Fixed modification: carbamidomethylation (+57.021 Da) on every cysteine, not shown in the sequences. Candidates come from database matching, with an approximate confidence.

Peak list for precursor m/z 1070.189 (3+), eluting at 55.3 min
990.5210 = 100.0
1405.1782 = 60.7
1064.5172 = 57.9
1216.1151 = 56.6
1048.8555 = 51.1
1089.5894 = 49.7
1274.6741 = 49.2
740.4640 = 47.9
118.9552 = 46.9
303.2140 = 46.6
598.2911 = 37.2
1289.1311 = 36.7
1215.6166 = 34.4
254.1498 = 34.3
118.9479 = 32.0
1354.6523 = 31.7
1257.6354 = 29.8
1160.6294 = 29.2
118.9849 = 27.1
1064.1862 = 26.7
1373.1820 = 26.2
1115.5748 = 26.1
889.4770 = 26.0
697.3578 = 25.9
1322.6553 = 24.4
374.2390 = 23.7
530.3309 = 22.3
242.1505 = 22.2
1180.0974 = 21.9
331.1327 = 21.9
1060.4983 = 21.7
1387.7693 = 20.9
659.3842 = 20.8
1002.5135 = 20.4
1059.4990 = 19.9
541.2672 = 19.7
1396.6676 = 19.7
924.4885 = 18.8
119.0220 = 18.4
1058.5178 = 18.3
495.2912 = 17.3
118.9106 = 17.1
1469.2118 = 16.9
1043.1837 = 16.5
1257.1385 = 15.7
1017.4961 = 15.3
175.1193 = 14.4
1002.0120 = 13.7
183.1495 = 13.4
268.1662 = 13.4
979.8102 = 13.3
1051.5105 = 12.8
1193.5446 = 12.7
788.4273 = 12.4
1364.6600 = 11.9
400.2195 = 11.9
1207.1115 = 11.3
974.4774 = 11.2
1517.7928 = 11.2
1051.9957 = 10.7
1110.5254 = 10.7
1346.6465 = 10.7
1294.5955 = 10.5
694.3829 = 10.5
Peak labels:
303.2140: y2 +RK
659.3842: y5 +LQD
788.4273: y6 +E
889.4770: y7 +T
990.5210: y8 +T
1089.5894: y9 +V
1160.6294: y10 +A
1274.6741: y11 +N
694.3829: y12 2+ +L
1002.0120: y17 2+
1115.5748: y19 2+ +NI
1180.0974: y20 2+ +E
1215.6166: y21 2+ +A
1289.1311: y22 2+ +M(ox)
1354.6523: y23 2+ +M
1405.1782: y24 2+ +T
1469.2118: y25 2+ +Q
979.8102: y25 3+
1017.4961: y26 3+ +L
400.2195: b4
1060.4983: b19 2+
1257.6354: y11-NH3
1207.1115: y21-NH3 2+
1257.1385: y22-CH4SO 2+
1322.6553: y23-CH4SO 2+
1373.1820: y24-CH4SO 2+
1396.6676: y24-NH3 2+
254.1498: b3-H2O
1048.8555: p-CH4SO 3+
1064.1862: p-H2O 3+
1064.5172: p-NH3 3+
242.1505: int(LQ)
1002.5135: y17 2+ isotope
1216.1151: y21 2+ isotope
Proposed peptide: GTLQTMM(ox)AENIRDNTELNAVTTELQDRK
Conf.: very likely
Alternatives: none
Modifications: oxidation on M7
Chemical formula: C130H222N40O50S2
Intensity explained: 64%
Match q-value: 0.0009
Organism: Caenorhabditis elegans
Residues the ladder does not order: G1-T2, N10-I11, R12-E16, L24-D26, R27-K28

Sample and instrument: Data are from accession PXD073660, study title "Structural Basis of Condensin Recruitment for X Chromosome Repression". The sample was taken from Caenorhabditis elegans. Recombinant proteins cross-linked with 0.5 mM BS3, cross-linked bands excised from SDS-PAGE, in-gel trypsin digest; Vanquish Neo with 50 cm µPAC Neo column, 60 min gradient; Orbitrap Ascend DDA, stepped HCD. Conditions of this sample: treatment: BS3 cross-linking; dose: 0.5 mM BS3; extract: in-gel trypsin digest of cross-linked bands. The peptides come from proteins digested with trypsin. Instrument = Orbitrap Ascend.